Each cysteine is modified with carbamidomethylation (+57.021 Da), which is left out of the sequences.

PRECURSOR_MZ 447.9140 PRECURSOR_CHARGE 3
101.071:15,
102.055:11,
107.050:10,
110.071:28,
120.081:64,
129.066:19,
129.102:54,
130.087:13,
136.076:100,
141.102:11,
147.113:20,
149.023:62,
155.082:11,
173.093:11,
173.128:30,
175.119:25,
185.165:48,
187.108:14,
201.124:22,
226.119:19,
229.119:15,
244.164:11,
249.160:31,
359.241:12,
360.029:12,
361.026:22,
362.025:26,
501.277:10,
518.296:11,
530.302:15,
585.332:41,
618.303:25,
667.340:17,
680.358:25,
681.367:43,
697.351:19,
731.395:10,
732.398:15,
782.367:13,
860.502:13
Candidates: {"QQPQKFPEALR": 0.98}
Modified residues: none; Elemental formula: C60H96N18O17; Calculated mass: 1340.7201 Da; Precursor error: +0.1 ppm; Intensity explained: 20%; Bonds covered: 5 of 10; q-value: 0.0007; Protein match: Integrin alpha-M (ITGAM, P11215); Location: 132-142; Species: Homo sapiens; Neutral mass: 1340.720 Da
Matched peaks:
  175.119 y1
  359.241 y3
  585.332 y5
  732.398 y6
  860.502 y7
  101.071 a1
  102.055 imm E
  120.081 imm F

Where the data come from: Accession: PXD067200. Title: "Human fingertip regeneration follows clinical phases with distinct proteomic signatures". Sample: Homo sapiens. Proteolytic enzyme: trypsin. Instrument for these spectra: Q Exactive HF.